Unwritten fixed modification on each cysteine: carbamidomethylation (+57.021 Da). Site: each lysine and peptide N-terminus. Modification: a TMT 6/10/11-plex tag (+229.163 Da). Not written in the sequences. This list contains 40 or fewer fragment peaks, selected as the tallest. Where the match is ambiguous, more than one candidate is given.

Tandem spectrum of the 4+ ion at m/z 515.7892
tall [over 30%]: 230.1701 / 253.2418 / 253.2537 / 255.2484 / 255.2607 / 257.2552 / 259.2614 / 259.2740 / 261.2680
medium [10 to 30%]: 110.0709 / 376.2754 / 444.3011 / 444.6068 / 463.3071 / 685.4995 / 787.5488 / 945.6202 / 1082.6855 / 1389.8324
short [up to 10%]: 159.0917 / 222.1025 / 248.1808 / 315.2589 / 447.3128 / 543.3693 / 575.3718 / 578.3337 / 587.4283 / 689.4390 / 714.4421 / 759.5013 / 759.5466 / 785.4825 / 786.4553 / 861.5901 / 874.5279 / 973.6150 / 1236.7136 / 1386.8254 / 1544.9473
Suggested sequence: KVTWHEDQDSK, high
PTMs: only the fixed ones
Chemical formula: C83[13C]12H149N20[15N]3O27
Precursor error: -1.5 ppm
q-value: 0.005
Protein's organism: Mytilus galloprovincialis
Peak annotations: 376.28 y1+ | 463.31 y2+ | 578.33 y3+ | 587.43 b1+ | 787.55 b3+ | 973.62 b4+ | 759.55 a3+ | 110.07 immonium H | 159.09 immonium W | 230.17 tag ion

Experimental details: Derived from Mytilus galloprovincialis. Sample details: material: oocytes; multiplexed conditions: seawater control, DMSO 1.5 M, ethylene glycol 1.5 M, each cryoprotectant with flash freezing or monitored slow freezing; fraction: 5. Digest: trypsin. The instrument in this experiment was LTQ Orbitrap Elite.